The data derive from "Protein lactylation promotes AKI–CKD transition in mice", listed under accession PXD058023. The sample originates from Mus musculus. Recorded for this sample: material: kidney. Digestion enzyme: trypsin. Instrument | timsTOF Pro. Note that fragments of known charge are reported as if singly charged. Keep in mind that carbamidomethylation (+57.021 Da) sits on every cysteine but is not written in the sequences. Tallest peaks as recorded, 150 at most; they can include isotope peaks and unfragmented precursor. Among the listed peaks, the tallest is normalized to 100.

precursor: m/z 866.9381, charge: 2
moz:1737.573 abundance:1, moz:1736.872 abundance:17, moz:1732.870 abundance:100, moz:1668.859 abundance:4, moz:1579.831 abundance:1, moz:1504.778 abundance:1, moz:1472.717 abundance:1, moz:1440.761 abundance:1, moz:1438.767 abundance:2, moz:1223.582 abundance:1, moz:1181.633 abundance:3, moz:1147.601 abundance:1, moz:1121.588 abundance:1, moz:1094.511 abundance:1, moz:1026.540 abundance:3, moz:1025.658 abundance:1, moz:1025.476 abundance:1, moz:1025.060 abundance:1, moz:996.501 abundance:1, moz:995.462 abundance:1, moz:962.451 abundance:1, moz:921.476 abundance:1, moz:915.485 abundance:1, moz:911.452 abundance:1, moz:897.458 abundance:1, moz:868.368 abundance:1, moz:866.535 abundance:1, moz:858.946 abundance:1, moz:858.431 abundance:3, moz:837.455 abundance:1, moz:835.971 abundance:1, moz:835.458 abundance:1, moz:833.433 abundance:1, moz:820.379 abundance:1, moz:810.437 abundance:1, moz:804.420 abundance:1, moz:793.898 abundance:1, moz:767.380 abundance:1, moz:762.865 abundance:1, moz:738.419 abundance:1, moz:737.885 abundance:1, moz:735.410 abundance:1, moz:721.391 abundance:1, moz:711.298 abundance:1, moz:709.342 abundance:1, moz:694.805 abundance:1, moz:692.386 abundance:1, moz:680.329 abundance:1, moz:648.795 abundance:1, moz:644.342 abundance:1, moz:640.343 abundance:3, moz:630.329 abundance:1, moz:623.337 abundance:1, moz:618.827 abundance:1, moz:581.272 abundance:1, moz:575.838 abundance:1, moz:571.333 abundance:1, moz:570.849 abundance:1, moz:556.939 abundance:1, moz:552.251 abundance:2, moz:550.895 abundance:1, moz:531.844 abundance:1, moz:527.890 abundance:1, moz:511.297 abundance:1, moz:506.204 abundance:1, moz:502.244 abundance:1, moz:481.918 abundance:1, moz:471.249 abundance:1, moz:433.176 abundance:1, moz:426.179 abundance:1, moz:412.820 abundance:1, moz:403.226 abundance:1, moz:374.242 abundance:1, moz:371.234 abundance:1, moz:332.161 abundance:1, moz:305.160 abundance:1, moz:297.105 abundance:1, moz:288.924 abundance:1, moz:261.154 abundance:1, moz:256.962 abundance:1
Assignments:
m/z 261.15: y2 +NK
m/z 374.24: y3 +I
m/z 511.30: y4 +H
m/z 640.34: y5 +E
m/z 810.44: y7 +AV
m/z 1181.63: y11
m/z 1438.77: y13 +GK(lac)
m/z 552.25: b4
m/z 680.33: b12^2
m/z 1472.72: b13 +I
m/z 793.90: b14^2 +N
m/z 721.39: y6-18
m/z 921.48: y8-17
m/z 644.34: b6-64
m/z 858.43: prec-17^2
m/z 1732.87: prec
Leading candidate: FM(ox)GK(lac)GVSQAVEHINK
How sure: tentative, 40%
Measured neutral mass: 1731.862 Da